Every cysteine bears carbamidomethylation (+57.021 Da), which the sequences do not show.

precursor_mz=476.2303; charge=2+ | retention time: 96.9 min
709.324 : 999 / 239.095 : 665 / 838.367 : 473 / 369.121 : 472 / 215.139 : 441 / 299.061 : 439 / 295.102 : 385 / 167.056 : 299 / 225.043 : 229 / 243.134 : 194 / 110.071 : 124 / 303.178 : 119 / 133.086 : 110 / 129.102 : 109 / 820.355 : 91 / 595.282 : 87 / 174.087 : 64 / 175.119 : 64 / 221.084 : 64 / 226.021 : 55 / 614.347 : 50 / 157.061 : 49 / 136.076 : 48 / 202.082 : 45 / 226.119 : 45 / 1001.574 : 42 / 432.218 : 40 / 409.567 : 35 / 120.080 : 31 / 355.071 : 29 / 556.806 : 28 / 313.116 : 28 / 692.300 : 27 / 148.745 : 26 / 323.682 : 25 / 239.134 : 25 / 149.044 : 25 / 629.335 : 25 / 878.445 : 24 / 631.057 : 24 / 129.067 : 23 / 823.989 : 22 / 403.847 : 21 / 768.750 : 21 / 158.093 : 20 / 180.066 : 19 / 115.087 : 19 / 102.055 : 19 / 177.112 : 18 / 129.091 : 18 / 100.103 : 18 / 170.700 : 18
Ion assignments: 175.119 y1 +R | 303.178 y2 +Q | 432.218 y3 +E | 595.282 y4 +Y | 709.324 y5 +N | 838.367 y6 +E | 243.134 b2 +IE | 158.093 y1-NH3 | 692.300 y5-NH3 | 820.355 y6-H2O | 215.139 a2 | 102.055 imm E | 136.076 imm Y
Best candidate: IENYEQR, probability 99%
Mods: none; Chemical formula: C40H62N12O15; Monoisotopic mass: 950.4458 Da; Error: +0.3 ppm; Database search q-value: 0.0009; Protein's organism: Helicobacter pylori; Precursor neutral mass: 950.446 Da; Residues whose order the peaks leave open: none

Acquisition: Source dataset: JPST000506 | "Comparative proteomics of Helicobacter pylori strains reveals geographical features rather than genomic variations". Protein digestion was performed with trypsin.